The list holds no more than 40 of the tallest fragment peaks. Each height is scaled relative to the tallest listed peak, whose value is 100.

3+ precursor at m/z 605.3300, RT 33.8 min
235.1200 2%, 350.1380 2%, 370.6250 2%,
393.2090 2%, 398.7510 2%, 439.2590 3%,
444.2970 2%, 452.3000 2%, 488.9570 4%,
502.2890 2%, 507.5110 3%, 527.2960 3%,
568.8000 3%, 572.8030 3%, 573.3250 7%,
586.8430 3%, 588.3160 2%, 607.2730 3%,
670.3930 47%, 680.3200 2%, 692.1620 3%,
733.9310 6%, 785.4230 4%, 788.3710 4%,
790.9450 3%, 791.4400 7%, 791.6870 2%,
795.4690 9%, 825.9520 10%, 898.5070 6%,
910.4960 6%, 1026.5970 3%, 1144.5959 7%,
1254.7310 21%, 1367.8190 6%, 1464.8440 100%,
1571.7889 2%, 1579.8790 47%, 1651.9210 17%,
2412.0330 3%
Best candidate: YADPLLDKLDPEGVIR (0.99)
Mods: none | Formula: C82H132N20O26 | Precursor error: +3.3 ppm | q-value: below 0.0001 | Order not shown by the fragments: L6-D7, P11-E12, G13-R16
Fragment ions: 1464.8440 (y13), 670.3930 (y6), 1579.8790 (y14), 1254.7310 (y11), 825.9520 (y15 2+), 1144.5959 (b10), 898.5070 (y8), 1367.8190 (y12), 488.9570 (y13 3+), 788.3710 (b7), 785.4230 (y7), 572.8030 (b10 2+), 439.2590 (int DPLL), 527.2960 (y14 3+), 1026.5970 (y9), 444.2970 (y4), 393.2090 (y7 2+), 350.1380 (b3)

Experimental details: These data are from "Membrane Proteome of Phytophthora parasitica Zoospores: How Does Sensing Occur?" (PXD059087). The specimen is from Phytophthora nicotianae. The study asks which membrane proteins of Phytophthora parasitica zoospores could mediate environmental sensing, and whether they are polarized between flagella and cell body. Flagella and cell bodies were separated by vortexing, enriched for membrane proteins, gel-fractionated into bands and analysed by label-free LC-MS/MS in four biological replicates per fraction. The sample: material: zoospore flagella membrane fraction; time: zoospore stage; medium: V8 liquid medium, then 2% water agar for 7 days, zoospores released in water; extract: membrane-enriched (Mem-PER), SDS-PAGE gel band in-gel tryptic digest. The proteins were cleaved with trypsin. Mass spectrometer: timsTOF Pro.